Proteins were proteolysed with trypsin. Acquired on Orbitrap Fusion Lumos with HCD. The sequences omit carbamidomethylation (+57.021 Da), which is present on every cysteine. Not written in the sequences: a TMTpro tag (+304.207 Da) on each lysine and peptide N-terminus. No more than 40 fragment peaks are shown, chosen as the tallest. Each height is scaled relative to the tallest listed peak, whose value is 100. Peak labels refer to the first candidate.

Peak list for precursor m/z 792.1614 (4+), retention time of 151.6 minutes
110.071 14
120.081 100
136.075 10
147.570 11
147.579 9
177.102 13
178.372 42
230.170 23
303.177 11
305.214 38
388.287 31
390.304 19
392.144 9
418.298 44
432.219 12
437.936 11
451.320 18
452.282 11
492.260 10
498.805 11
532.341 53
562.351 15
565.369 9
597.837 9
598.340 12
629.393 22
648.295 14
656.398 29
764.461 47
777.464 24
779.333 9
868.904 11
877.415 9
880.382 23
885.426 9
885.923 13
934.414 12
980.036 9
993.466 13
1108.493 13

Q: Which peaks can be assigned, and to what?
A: y2 +QR at 303.177 | y3 +E at 432.219 | y5 +SE at 648.295 | y6 +M at 779.333 | y7 +T at 880.382 | y8 +I at 993.466 | y9 +D at 1108.493 | b1 +F at 452.282 | b2 +L at 565.369 | b6 2+ at 656.398 | b8 2+ +IE at 777.464 | b11 2+ +FEE at 980.036 | imm F at 120.081 | cleaved tag at 305.214

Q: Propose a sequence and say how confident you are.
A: FLEANKIEFEEVDITMSEEQR (very strong, 99%)

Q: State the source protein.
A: SH3 domain-binding glutamic acid-rich-like protein 2 (Sh3bgrl2, Q8BG73), residues 26 to 46.

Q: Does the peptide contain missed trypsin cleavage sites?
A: Missed cleavages: 1; C-terminal to K6.

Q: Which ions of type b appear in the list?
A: b1, b2, b6, b8 and b11.